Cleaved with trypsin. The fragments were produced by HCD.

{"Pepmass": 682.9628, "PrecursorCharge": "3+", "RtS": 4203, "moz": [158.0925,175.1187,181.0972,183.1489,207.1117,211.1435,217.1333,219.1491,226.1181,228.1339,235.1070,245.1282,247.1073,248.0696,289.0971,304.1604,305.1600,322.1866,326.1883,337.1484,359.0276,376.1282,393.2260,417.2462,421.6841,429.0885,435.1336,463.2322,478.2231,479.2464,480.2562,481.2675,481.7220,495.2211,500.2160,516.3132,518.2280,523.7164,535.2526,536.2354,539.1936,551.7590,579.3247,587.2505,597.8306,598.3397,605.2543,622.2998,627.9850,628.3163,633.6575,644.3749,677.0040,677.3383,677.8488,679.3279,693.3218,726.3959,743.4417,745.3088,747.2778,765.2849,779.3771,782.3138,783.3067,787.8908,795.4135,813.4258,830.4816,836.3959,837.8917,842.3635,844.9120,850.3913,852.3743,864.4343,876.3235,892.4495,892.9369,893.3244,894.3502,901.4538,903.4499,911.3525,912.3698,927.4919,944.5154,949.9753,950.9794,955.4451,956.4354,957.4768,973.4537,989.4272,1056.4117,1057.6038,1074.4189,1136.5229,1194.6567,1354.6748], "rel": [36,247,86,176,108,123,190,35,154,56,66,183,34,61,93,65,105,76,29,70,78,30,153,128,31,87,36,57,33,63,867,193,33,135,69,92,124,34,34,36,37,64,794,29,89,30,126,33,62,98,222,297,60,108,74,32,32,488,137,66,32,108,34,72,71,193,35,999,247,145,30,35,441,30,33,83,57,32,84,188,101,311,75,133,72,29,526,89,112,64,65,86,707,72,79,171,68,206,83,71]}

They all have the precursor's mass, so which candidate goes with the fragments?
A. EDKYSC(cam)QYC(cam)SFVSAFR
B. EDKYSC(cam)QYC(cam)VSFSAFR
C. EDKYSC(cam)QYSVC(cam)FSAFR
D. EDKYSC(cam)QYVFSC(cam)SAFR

Selected: A, EDKYSC(cam)QYC(cam)SFVSAFR.

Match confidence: near certain, 99%
Fragment annotation: 175.1187: y1; 322.1866: y2; 393.2260: y3; 480.2562: y4; 579.3247: y5; 726.3959: y6; 813.4258: y7; 973.4537: y8; 1136.5229: y9; 536.2354: b4; 783.3067: b6; 911.3525: b7; 1074.4189: b8; 158.0925: y1-NH3; 305.1600: y2-NH3; 463.2322: y4-NH3; 795.4135: y7-H2O; 955.4451: y8-H2O; 956.4354: y8-NH3; 478.2231: y8-H2O++; 518.2280: b4-H2O; 605.2543: b5-H2O; 765.2849: b6-H2O; 1056.4117: b8-H2O; 207.1117: SF-CO internal; 235.1070: SF internal; 248.0696: SC(cam) internal; 289.0971: C(cam)Q internal; 376.1282: SC(cam)Q internal; 539.1936: YSC(cam)Q internal
Likely co-fragmented peptide: FPLNGYC(cam)HLNSVQVLER/3 at m/z 682.68, with 245.1282: b2; 304.1604: y2; 417.2462: y3; 516.3132: y4; 644.3749: y5; 743.4417: y6; 852.3743: b7; 944.5154: y8; 989.4272: b8; 1057.6038: y9; 1194.6567: y10